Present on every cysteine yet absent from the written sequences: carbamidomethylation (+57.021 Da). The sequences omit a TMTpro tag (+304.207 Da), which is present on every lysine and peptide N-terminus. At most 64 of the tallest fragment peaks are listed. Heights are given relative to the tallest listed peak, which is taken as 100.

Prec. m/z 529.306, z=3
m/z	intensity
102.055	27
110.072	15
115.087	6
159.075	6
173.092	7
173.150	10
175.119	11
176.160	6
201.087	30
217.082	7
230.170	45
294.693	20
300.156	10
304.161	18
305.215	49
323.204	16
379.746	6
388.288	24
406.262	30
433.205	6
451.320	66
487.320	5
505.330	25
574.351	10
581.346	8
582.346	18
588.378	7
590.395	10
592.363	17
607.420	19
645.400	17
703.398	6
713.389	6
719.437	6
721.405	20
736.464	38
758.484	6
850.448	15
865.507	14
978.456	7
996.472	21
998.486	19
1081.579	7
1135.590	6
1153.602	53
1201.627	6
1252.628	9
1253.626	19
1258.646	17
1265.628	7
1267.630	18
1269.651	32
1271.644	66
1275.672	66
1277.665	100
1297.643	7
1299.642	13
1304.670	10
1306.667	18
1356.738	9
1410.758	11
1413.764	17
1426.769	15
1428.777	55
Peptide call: TVSEEERK
Est. probability: 99%
Formula: C55[13C]14H118N14[15N]4O23
Theoretical neutral mass: 1584.8968 Da
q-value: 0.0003
From protein: Myosin light chain kinase, smooth muscle (MYLK, Q15746)
Position in protein: 937-944
Neutral mass: 1584.896 Da
Order not fixed by the main ion series: none
Labelled peaks:
451.320	y(1)
607.420	y(2)
736.464	y(3)
865.507	y(4)
1081.579	y(6)
406.262	b(1)
505.330	b(2)
592.363	b(3)
721.405	b(4)
850.448	b(5)
1135.590	b(7)
590.395	y(2)-NH3
719.437	y(3)-NH3
487.320	b(2)-H2O
574.351	b(3)-H2O
703.398	b(4)-H2O
102.055	imm(E)
305.215	whole tag

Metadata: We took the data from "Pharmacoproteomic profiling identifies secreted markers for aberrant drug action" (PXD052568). Derived from Homo sapiens. Sample details: strain: HepaRG. The peptides result from digestion with trypsin.